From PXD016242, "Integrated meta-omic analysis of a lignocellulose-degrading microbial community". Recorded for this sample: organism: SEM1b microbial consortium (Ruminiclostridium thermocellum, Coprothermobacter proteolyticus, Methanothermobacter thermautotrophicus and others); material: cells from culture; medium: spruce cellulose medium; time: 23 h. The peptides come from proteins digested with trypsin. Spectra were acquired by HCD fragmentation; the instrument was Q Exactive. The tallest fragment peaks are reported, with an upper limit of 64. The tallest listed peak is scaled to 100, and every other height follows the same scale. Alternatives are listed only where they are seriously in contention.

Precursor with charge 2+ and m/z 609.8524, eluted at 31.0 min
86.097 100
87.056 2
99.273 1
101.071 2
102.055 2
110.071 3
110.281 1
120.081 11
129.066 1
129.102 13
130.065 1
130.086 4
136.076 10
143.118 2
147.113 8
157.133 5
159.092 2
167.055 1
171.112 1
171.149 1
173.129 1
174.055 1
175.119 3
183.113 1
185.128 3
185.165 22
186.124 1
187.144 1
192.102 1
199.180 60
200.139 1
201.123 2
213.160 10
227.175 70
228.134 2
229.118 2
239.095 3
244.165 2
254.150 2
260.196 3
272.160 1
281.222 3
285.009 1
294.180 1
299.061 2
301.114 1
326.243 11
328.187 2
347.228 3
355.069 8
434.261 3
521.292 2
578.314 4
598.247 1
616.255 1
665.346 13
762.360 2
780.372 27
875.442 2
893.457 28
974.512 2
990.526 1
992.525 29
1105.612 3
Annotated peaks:
* 147.113 = y1
* 260.196 = y2
* 347.228 = y3
* 434.261 = y4
* 521.292 = y5
* 578.314 = y6
* 665.346 = y7
* 780.372 = y8
* 893.457 = y9
* 992.525 = y10
* 1105.612 = y11
* 227.175 = b2
* 326.243 = b3
* 129.102 = y1-H2O
* 130.086 = y1-NH3
* 762.360 = y8-H2O
* 875.442 = y9-H2O
* 974.512 = y10-H2O
* 199.180 = a2
* 173.129 = int(SL-CO)
* 183.113 = int(SL-H2O)
* 185.165 = int(LV-CO)
* 201.123 = int(SL)
* 213.160 = int(LV)
* 229.118 = int(IN[+0.9840])
* 328.187 = int(VIN[+0.9840])
* 86.097 = L/I immonium
Suggested sequence: ILVIN[+0.9840]SGSSSLK
Chance of being right: 0.99
Molecular formula: C53H95N13O19; Calculated mass: 1217.6867 Da; Mass error: +2.9 ppm; Source protein: Acetate kinase (ackA, L7VPA4); Protein positions: 3-14; Protein's organism: Thermoclostridium stercorarium; Measured neutral mass: 1217.690 Da; Order not fixed by the main ion series: none